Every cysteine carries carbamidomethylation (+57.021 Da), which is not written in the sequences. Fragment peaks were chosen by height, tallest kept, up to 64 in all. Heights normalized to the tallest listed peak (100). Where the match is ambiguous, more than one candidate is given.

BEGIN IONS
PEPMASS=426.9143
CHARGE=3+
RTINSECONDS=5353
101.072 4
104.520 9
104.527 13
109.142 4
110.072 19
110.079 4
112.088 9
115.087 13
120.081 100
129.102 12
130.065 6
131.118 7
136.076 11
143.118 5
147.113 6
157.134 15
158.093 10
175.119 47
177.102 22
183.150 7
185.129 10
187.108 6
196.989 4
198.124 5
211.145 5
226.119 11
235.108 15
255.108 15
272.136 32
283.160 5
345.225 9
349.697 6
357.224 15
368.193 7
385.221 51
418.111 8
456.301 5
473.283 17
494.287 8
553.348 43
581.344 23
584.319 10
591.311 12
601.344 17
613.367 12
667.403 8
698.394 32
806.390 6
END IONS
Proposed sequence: DRLPVPQQAVR (confidence 99%)
Chemical formula: C55H95N19O16
Precursor mass error: +0.5 ppm
Explained intensity: 52%
Backbone bonds with an ion: 7 of 10
Precursor neutral mass: 1277.721 Da
Order taken from the database: D1-R2, P4-V5, A9-V10
Peaks accounted for: 175.119 y1; 345.225 y3; 473.283 y4; 601.344 y5; 698.394 y6; 349.697 y6^2+; 272.136 b2; 385.221 b3; 581.344 b5; 158.093 y1-17; 584.319 y5-17; 255.108 b2-17; 368.193 b3-17; 357.224 a3; 553.348 a5; 183.150 int(LP-28); 198.124 int(PQ-28); 211.145 int(LP); 226.119 int(PQ); 101.072 immonium Q; 112.088 immonium R-17

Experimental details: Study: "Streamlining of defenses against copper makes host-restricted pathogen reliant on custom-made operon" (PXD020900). Sample species: Bordetella bronchiseptica. Enzyme: trypsin. Instrument for these spectra: Q Exactive.